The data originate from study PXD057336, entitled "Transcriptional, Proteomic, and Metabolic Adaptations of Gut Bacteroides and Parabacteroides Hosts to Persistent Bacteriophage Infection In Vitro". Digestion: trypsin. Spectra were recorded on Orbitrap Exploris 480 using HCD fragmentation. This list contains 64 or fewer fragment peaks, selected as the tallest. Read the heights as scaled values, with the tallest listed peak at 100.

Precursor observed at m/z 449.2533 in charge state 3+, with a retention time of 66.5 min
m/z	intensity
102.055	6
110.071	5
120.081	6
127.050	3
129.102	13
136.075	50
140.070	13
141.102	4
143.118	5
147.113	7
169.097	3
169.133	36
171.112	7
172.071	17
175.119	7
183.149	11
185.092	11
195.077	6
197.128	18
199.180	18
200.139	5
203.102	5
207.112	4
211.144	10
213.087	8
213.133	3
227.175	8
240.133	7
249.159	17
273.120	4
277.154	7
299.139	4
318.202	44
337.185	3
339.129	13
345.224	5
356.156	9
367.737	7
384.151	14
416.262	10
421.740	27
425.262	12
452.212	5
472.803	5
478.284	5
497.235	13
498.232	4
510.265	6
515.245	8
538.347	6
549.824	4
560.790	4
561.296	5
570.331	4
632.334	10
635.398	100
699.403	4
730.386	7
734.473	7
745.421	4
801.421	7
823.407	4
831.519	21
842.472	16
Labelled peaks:
175.119 → y1
425.262 → y3
213.133 → y3^2
538.347 → y4
635.398 → y5
318.202 → y5^2
734.473 → y6
367.737 → y6^2
831.519 → y7
416.262 → y7^2
472.803 → y8^2
515.245 → b5
549.824 → y10-17^2
213.087 → b2-18
384.151 → b4-18
497.235 → b5-18
102.055 → a1
203.102 → a2
273.120 → internal-TGN
110.071 → H immonium
Match: ETGNLPVPLHLR
Estimated confidence: 90%
Monoisotopic mass: 1344.7514 Da
Mass error: -9.9 ppm
Intensity explained: 40%
Bonds covered: 7 of 11
Stretches of unproven order: E1-N4, H10-L11
Probably mixed in: YLIIPLAGGKGDK/3 at m/z 448.93, with y1 147.113, b2 277.154, y6 561.296, y7 632.334, y8 745.421, y9 842.472